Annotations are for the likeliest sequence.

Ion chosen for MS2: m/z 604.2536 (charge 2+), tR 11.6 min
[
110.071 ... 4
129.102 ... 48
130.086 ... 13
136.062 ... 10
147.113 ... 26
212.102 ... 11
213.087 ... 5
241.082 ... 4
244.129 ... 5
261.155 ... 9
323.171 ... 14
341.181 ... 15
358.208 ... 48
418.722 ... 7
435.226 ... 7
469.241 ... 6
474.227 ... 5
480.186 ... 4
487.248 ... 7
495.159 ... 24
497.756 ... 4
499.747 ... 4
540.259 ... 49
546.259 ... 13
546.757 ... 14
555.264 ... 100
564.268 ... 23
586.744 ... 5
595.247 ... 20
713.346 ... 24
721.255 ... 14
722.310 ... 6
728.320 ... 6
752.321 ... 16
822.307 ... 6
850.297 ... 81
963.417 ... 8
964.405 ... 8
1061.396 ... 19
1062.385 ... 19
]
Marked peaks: 147.113: y1 +K, 261.155: y2 +N, 358.208: y3 +P, 487.248: y4 +E, 244.129: y4^2, 713.346: y6 +PE, 435.226: y7^2 +R, 499.747: y8^2 +E, 495.159: b3 +[Acetyl]-S[Phospho]ER, 721.255: b5 +PE, 850.297: b6 +E, 1061.396: b8 +PN, 129.102: y1-18, 130.086: y1-17, 341.181: y3-17, 469.241: y4-18, 241.082: b2-98, 752.321: b6-98, 963.417: b8-98, 822.307: a6, 555.264: p-98^2, 595.247: p-18^2, 212.102: internal PN
Ranking:
1. [Acetyl]-S[Phospho]ERPEEPNK (99%)
Formula: C46H75N14O22P; Calculated mass: 1206.4918 Da; Precursor mass error: +0.7 ppm; Intensity explained: 72%; Bond coverage: 7 of 8; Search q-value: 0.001

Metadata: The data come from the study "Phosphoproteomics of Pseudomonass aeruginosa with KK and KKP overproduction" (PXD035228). Taxon: Pseudomonas aeruginosa PAO1. Conditions of this sample: strain: PAO1; genotype: overexpression of pfkA-pfkB-pfpC (KKP) from pHERD20T; treatment: L-arabinose induction; medium: LB with ampicillin. enzyme=trypsin. Mass spectrometer Q Exactive HF, fragmentation HCD.